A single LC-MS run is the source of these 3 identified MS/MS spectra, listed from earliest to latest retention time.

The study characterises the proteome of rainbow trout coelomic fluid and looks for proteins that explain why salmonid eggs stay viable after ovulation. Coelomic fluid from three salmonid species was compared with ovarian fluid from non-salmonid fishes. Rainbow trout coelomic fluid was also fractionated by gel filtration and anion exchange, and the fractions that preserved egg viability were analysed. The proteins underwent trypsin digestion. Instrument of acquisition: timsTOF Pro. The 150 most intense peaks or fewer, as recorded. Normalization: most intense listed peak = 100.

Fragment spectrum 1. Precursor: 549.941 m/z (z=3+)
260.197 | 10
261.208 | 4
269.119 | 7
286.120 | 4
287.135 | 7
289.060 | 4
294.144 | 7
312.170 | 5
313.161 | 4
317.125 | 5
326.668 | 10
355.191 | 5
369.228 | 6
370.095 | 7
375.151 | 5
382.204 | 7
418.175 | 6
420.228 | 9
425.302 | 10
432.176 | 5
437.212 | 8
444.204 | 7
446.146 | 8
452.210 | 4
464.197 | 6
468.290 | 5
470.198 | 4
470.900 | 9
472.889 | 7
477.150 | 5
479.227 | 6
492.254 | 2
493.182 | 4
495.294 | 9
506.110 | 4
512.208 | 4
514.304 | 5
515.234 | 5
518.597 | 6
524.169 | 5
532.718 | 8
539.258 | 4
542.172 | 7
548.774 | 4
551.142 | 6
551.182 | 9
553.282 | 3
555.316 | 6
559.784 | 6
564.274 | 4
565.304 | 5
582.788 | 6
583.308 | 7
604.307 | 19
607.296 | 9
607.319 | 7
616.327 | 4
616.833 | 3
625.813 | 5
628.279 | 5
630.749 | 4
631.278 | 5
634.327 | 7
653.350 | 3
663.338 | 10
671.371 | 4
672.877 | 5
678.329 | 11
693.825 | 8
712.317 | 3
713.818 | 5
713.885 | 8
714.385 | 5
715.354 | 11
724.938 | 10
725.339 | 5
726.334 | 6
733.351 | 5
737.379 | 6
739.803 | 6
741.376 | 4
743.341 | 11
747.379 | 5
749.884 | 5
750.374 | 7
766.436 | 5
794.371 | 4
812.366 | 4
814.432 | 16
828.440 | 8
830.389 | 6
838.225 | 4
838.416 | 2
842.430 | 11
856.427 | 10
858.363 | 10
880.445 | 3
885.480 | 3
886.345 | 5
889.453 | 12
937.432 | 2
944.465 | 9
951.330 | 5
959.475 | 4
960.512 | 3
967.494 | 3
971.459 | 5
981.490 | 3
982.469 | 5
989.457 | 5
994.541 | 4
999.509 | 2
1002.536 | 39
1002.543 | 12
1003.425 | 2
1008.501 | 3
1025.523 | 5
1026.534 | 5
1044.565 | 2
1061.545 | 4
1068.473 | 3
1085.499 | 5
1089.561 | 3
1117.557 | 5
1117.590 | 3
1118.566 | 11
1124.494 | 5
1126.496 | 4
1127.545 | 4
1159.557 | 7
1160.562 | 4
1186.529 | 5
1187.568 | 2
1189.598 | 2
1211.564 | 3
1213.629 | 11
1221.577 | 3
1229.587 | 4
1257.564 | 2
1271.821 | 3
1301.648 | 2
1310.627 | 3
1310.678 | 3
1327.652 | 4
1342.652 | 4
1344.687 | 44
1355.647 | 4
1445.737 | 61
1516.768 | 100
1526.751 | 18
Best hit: MATNLDIREPSC(cam)LK - firm
Calculated mass: 1646.8120 Da
Observed mass: 1646.801 Da
Order not shown by the fragments: P10-S11, L13-K14
Fragment assignments: 260.197 = y2+, 286.120 = b3-H2O+, 287.135 = internal-ATN, 294.144 = y5-NH3++, 418.175 = b4+, 420.228 = y3+, 444.204 = internal-TNLD, 604.307 = y5+, 607.319 = y10-NH3++, 628.279 = b6-H2O+, 715.354 = y6-H2O+, 733.351 = y6+, 749.884 = y13-H2O++, 750.374 = y13-NH3++, 889.453 = y7+, 1002.543 = y8+, 1117.557 = y9+, 1211.564 = b11-NH3+, 1213.629 = y10-NH3+, 1327.652 = y11-NH3+, 1344.687 = y11+, 1445.737 = y12+, 1516.768 = y13+

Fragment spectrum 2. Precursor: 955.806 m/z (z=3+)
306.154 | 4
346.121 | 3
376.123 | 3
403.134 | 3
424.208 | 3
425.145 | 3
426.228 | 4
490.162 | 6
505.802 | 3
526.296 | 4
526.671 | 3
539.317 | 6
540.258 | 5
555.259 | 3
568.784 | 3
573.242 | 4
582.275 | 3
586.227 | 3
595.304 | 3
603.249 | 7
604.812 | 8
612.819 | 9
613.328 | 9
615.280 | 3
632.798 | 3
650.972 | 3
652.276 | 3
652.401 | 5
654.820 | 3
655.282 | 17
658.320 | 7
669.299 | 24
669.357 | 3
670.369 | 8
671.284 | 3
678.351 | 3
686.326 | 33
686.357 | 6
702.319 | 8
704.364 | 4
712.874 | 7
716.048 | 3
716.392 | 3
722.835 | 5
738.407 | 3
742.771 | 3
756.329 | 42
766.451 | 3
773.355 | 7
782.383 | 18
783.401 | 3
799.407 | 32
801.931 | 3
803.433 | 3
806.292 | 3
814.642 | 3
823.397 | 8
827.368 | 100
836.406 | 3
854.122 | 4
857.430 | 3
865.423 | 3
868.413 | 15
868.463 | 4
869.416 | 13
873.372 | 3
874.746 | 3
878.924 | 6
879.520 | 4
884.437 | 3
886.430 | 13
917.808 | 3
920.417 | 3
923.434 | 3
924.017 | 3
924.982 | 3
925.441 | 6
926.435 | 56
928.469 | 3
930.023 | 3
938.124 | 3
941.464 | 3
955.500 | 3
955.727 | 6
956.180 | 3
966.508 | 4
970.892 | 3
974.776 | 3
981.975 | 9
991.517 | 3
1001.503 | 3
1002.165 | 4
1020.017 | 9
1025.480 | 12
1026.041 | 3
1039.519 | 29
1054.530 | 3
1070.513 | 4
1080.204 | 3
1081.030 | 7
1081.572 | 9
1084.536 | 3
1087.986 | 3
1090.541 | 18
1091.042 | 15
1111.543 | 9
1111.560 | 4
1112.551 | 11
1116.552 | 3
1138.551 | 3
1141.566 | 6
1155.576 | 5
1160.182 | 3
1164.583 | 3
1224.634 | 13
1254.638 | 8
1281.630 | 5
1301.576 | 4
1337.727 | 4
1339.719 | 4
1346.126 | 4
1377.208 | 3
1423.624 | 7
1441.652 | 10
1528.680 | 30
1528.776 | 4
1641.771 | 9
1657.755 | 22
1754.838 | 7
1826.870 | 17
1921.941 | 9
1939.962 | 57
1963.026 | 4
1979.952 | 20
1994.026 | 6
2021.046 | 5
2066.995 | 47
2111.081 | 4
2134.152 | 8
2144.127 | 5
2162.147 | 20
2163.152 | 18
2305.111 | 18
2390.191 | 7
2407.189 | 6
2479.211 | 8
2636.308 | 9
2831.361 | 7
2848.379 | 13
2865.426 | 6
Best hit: NLC(cam)ANLLSGPALLSC(cam)QNLVATDSFMR - firm
Calculated mass: 2864.3983 Da
Observed mass: 2864.396 Da
Order not shown by the fragments: N1-A4, G9-A11, Q16-N17, S23-F24, M25-R26
Fragment assignments: 306.154 = y2+, 403.134 = internal-C(cam)QN, 540.258 = y4+, 573.242 = b5+, 632.798 = y11-NH3++, 655.282 = y5+, 669.299 = b6-NH3+, 686.326 = b6+, 756.329 = y6+, 782.383 = b7-NH3+, 799.407 = b7+, 827.368 = y7+, 886.430 = b8+, 925.441 = b9-H2O+, 926.435 = y8+, 981.975 = y18-NH3++, 1025.480 = y19-NH3++, 1039.519 = y9+, 1090.541 = y20++, 1091.042 = y20++ M+1, 1111.560 = b11+, 1224.634 = b12+, 1281.630 = y11+, 1337.727 = b13+, 1423.624 = y12-H2O+, 1441.652 = y12+, 1528.680 = y13+, 1641.771 = y14+, 1754.838 = y15+, 1826.870 = b17+, 1921.941 = b18-H2O+, 1939.962 = b18+, 1979.952 = y18+, 2021.046 = b19-H2O+, 2066.995 = y19+, 2390.191 = y22-NH3+, 2407.189 = y22+

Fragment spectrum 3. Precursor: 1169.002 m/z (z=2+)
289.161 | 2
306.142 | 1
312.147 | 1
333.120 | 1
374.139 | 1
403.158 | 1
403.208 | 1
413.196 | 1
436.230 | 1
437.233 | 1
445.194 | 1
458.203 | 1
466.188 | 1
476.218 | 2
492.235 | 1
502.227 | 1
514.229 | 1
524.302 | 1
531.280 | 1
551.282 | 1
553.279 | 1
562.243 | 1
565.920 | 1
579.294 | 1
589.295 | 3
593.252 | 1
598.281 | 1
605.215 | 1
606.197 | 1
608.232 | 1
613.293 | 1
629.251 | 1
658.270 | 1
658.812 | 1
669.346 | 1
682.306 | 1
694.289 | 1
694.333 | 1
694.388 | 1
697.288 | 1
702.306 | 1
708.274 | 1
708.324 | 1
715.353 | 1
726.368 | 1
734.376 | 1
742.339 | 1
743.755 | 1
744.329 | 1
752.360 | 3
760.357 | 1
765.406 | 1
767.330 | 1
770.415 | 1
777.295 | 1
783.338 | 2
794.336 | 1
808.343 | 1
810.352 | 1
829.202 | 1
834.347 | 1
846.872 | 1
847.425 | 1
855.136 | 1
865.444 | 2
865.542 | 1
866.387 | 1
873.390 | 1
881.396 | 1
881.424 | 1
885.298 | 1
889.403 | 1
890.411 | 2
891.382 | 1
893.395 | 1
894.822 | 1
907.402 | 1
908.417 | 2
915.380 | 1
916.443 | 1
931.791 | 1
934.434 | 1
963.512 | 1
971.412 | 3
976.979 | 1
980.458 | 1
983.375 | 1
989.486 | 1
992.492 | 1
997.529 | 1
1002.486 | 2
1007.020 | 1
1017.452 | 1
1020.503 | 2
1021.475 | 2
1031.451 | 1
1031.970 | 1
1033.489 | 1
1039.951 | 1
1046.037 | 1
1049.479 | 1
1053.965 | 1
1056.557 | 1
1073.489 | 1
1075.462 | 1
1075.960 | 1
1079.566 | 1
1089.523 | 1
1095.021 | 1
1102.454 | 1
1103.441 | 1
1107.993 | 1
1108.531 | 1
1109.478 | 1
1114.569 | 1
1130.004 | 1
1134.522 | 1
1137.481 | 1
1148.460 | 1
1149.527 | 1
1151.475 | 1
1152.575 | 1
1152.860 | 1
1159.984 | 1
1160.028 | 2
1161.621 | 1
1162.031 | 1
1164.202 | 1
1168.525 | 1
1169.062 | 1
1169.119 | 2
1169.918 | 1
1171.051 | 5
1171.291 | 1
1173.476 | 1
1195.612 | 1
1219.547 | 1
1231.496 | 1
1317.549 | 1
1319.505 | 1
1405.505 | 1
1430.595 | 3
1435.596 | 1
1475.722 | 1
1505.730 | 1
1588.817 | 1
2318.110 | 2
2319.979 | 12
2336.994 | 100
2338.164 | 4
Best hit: TSYNLNDVLSQMGMTDMFGGR - good
Calculated mass: 2336.0235 Da
Observed mass: 2335.989 Da
Order not shown by the fragments: T1-N4, L5-D7, S10-Q11, G13-M14, D16-M17, G19-R21
Fragment assignments: 289.161 = y3+, 436.230 = y4+, 466.188 = b4+, 562.243 = b5-NH3+, 682.306 = y6+, 783.338 = y7+, 808.343 = b7+, 889.403 = b8-H2O+, 907.402 = b8+, 971.412 = y9+, 1002.486 = b9-H2O+, 1020.503 = b9+, 1089.523 = b10-H2O+, 1102.454 = y10+, 1109.478 = y20-H2O++, 1160.028 = precursor-H2O++, 1317.549 = y12+, 1430.595 = y13+